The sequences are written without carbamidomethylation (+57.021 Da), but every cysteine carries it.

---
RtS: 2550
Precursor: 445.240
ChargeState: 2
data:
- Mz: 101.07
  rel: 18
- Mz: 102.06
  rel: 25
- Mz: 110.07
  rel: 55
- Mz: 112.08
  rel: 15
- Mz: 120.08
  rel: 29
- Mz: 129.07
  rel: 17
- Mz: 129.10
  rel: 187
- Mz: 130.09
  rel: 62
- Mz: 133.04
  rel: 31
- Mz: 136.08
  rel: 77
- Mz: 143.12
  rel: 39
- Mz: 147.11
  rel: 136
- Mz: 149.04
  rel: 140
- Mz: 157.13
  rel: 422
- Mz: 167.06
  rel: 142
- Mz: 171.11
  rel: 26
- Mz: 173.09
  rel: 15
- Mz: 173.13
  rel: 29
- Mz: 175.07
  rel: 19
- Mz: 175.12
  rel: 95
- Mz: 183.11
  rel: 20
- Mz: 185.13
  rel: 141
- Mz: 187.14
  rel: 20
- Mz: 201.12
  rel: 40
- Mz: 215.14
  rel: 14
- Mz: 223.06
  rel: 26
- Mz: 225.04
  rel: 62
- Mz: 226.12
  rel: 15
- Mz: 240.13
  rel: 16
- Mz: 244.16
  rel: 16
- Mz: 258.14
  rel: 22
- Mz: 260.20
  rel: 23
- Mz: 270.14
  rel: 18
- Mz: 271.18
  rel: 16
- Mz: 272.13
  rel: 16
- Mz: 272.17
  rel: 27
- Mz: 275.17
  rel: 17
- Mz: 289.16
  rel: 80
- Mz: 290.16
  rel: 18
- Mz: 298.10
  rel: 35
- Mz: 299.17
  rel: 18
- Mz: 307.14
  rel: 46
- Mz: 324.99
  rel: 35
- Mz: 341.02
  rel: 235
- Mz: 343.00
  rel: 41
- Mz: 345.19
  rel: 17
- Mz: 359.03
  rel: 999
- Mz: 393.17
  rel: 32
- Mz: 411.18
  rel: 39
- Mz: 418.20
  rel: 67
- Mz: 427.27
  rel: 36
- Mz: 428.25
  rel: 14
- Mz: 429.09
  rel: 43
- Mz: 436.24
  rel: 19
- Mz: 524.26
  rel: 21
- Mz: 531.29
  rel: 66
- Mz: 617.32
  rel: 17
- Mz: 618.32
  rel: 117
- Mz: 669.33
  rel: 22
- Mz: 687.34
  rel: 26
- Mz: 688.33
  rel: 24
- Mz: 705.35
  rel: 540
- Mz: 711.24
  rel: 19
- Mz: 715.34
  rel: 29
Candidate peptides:
1) ALSSLENR - very strong
Molecular formula: C36H64N12O14 | Backbone bonds with an ion: 6 of 7 | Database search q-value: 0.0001 | From protein: Transmembrane protein 143 (Tmem143, Q8VD26) | Protein's organism: Mus musculus
Identified fragments:
y6: 705.35
a2: 157.13
b2: 185.13
y5: 618.32
y1: 175.12
y2: 289.16
y3: 418.20
y4: 531.29
y6-H2O: 687.34
immonium E: 102.06
y6-NH3: 688.33
a3: 244.16
y2-NH3: 272.13

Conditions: The origin of the sample is Mus musculus. Sample details: genotype: wild type; material: skeletal muscle; extract: integral membrane fraction (carbonate-extracted); time: adult. The digest was prepared with trypsin.